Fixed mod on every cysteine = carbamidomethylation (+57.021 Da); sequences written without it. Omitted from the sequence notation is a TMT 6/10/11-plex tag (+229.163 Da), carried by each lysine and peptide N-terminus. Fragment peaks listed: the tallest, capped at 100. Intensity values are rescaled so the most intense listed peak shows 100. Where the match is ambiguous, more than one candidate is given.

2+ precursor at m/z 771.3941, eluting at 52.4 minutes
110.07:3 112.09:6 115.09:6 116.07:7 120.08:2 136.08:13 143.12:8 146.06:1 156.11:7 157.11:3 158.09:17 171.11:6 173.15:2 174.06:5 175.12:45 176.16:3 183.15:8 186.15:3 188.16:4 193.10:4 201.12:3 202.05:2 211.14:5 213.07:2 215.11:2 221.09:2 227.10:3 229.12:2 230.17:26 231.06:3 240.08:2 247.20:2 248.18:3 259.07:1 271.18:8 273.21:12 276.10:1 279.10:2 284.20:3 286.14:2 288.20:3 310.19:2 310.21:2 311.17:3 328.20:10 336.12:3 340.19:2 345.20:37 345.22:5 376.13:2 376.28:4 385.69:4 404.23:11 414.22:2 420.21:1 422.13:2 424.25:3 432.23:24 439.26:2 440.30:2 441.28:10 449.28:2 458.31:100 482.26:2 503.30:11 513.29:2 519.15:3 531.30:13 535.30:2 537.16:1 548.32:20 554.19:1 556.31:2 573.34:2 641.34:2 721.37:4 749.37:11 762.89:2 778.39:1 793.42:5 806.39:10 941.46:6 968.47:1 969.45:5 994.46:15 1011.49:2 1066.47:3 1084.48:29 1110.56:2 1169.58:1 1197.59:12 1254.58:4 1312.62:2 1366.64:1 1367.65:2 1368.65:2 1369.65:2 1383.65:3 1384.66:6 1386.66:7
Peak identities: 175.12 [y1+], 288.20 [y2+], 345.22 [y3+], 458.31 [y4+], 573.34 [y5+], 793.42 [y7+], 1011.49 [y8+], 1110.56 [y9+], 1197.59 [y10+], 345.20 [b1+], 432.23 [b2+], 531.30 [b3+], 749.37 [b4+], 806.39 [b5+], 969.45 [b6+], 1084.48 [b7+], 1254.58 [b9+], 157.11 [y1-H2O+], 158.09 [y1-NH3+], 271.18 [y2-NH3+], 328.20 [y3-NH3+], 440.30 [y4-H2O+], 441.28 [y4-NH3+], 556.31 [y5-NH3+], 994.46 [y8-NH3+], 414.22 [b2-H2O+], 513.29 [b3-H2O+], 1066.47 [b7-H2O+], 404.23 [a2+], 503.30 [a3+], 721.37 [a4+], 778.39 [a5+], 941.46 [a6+], 143.12 [internal LG-CO], 171.11 [internal LG], 193.10 [internal GY-CO], 201.12 [internal DL-CO], 221.09 [internal GY], 229.12 [internal DL], 276.10 [internal W(diox)G], 279.10 [internal YD], 284.20 [internal LGL], 286.14 [internal DLG], 336.12 [internal GYD], 554.19 [internal W(diox)GYD], 112.09 [R-NH3 immonium], 136.08 [Y immonium], 230.17 [intact tag]
Top candidate: DSVW(diox)GYDLGLR
Probability: 0.90
Other contenders: none found
PTMs: dioxidation on W4
Molecular formula: C66[13C]4H105N16[15N]O22
Calculated monoisotopic mass: 1540.7725 Da
Backbone bonds with an ion: 10 of 10
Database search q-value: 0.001
Order not shown by the fragments: none

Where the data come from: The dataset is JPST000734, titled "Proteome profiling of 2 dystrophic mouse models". This one is from Mus musculus. Proteins were proteolysed with trypsin. MS/MS on Q Exactive, fragmentation by HCD.